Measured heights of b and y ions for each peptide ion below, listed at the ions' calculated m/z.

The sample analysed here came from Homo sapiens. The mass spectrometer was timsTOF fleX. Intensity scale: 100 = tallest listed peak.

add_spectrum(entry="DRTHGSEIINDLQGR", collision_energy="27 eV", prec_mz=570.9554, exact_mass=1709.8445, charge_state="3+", peaks={1009.506: (100, "b9"), 928.521: (94, "y8"), 783.338: (89, "b7"), 1057.564: (31, "y9"), 896.422: (29, "b8")})

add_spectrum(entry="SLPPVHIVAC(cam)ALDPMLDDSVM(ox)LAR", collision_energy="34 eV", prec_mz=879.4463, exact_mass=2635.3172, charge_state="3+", peaks={1016.498: (100, "b19++"), 1035.514: (100, "y9"), 1218.608: (100, "y22++"), 915.468: (92, "b17++"), 1003.491: (58, "y18++"), 972.982: (54, "b18++"), 1066.032: (44, "b20++"), 1139.549: (44, "b21++"), 922.430: (40, "y8")})

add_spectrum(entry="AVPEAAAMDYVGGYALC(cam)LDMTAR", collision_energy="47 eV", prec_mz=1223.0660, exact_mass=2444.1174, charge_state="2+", peaks={1019.450: (100, "b10"), 1050.507: (80, "y9"), 866.386: (76, "y7"), 1118.519: (57, "b11"), 1175.540: (49, "b12"), 979.470: (31, "y8")})

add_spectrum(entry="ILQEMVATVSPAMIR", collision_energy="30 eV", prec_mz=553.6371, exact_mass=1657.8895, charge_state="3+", peaks={773.410: (100, "y14++"), 945.519: (84, "y9"), 1044.587: (57, "y10"), 985.539: (47, "b9"), 886.470: (45, "b8"), 773.434: (43, "y7"), 874.482: (22, "y8")})

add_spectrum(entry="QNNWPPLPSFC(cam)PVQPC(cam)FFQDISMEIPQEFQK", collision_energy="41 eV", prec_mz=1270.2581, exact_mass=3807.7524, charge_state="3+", peaks={1181.574: (100, "b10"), 1072.495: (82, "y17++"), 1236.593: (76, "y10"), 776.394: (65, "y6"), 850.421: (61, "b7"), 1023.969: (44, "y16++"), 1149.561: (44, "y9"), 1018.520: (31, "y8"), 1136.524: (17, "y18++")})

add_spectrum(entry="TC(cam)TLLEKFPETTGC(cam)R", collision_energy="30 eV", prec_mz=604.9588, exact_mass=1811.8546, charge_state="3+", peaks={612.788: (100, "y10++"), 484.219: (95, "y8++"), 846.439: (86, "b7"), 1095.525: (86, "y9"), 967.430: (84, "y8"), 856.411: (83, "y14++"), 993.507: (73, "b8"), 776.395: (63, "y13++"), 718.344: (60, "b6"), 820.362: (17, "y7"), 476.217: (16, "b4")})

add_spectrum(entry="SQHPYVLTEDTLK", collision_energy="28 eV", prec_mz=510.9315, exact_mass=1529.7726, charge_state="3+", peaks={712.341: (100, "b6"), 825.425: (65, "b7"), 410.227: (64, "y7++"), 706.362: (62, "y6"), 926.473: (56, "b8"), 918.514: (53, "y8"), 1178.630: (51, "y10"), 819.446: (43, "y7"), 1055.516: (33, "b9"), 1081.578: (25, "y9")})

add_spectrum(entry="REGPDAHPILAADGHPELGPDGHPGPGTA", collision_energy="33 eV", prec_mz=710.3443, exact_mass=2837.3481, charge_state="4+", peaks={763.348: (100, "b7"), 962.433: (83, "y11"), 876.900: (74, "y19++"), 933.442: (68, "y20++"), 1038.511: (45, "y22++"), 905.411: (37, "y10")})

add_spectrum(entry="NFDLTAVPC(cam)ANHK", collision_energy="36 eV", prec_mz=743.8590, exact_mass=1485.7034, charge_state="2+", peaks={997.488: (100, "y9"), 629.282: (32, "y5"), 1110.572: (29, "y10"), 825.404: (28, "y7"), 726.335: (17, "y6"), 1225.599: (9, "y11"), 896.441: (6, "y8")})

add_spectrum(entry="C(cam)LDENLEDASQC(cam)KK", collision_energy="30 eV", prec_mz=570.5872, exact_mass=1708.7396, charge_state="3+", peaks={874.361: (100, "b7"), 965.436: (89, "y8"), 836.393: (55, "y7"), 989.388: (26, "b8")})

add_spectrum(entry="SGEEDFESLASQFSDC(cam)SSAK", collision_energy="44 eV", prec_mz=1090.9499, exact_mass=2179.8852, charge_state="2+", peaks={1065.437: (100, "b10"), 994.400: (89, "b9"), 1116.463: (89, "y10"), 1187.500: (88, "y11"), 901.372: (85, "y8"), 1152.469: (69, "b11"), 1029.431: (34, "y9"), 881.316: (32, "b8"), 754.304: (17, "y7")})

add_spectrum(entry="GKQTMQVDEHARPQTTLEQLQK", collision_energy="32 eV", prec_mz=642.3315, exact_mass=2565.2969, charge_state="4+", peaks={897.461: (100, "y15++"), 946.995: (65, "y16++"), 1026.002: (62, "b18++"), 1011.024: (55, "y17++"), 961.481: (51, "b17++"), 888.424: (49, "b8"), 1090.032: (42, "b19++"), 1127.068: (37, "y19++"), 1017.467: (35, "b9"), 1076.544: (35, "y18++"), 960.536: (30, "y8"), 1185.647: (20, "y10")})

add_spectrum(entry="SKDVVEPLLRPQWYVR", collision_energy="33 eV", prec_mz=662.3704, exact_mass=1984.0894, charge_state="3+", peaks={827.975: (100, "y13++"), 885.489: (75, "y14++"), 905.996: (75, "b15++"), 1004.542: (27, "y7"), 868.477: (25, "b8")})